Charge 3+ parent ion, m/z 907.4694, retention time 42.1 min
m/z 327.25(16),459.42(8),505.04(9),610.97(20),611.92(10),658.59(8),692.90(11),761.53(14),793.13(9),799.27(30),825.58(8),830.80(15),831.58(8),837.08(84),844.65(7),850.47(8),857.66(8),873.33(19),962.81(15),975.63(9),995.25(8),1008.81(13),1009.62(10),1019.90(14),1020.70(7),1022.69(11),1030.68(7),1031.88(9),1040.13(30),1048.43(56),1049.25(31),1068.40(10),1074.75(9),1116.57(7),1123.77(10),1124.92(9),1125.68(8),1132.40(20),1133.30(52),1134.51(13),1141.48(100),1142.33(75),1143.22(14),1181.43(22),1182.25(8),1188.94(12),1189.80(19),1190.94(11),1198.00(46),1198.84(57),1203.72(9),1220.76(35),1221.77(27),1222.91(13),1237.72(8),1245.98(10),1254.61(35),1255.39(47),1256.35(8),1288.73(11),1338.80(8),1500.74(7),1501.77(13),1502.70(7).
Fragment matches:
459.42: y(4)
658.59: y(6) +AK
1008.81: y(9) +VNH
1123.77: y(10) +D
1220.76: y(11) +P
610.97: y(11)++
850.47: y(15)++
962.81: y(17)++ +HS
1019.90: y(18)++ +N
1048.43: y(19)++ +G
1141.48: y(20)++ +W
1198.00: y(21)++ +I
1254.61: y(22)++ +I
327.25: b(3) +NVI
1500.74: b(13)
799.27: b(14)++ +P
1031.88: b(18)++
1181.43: b(21)++ +AKV
1203.72: y(11)-NH3
505.04: y(9)++ or y(13)+++
1009.62: y(9) 13C
1124.92: y(10) 13C
1221.77: y(11) 13C
Potential peptides:
1. NVIIWGNHSSTQYPDVNHAKVNVK - 99%
Modified residues: none
Explained intensity: 41%
Backbone bonds with an ion: 13 of 23
Protein's organism: Gallus gallus
Measured neutral mass: 2719.386 Da
Order taken from the database: N1-V2, H8-S9, S10-Y13, V16-H18, A19-K20, N22-K24

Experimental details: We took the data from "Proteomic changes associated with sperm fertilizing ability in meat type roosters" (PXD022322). Source organism: Gallus gallus. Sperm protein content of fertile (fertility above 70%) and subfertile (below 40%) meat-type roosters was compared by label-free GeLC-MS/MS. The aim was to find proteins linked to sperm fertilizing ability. Sample details: material: spermatozoa. The peptides result from digestion with trypsin. Acquisition instrument: LTQ Orbitrap Velos. The fragment scans are low resolution (about ±0.5 m/z).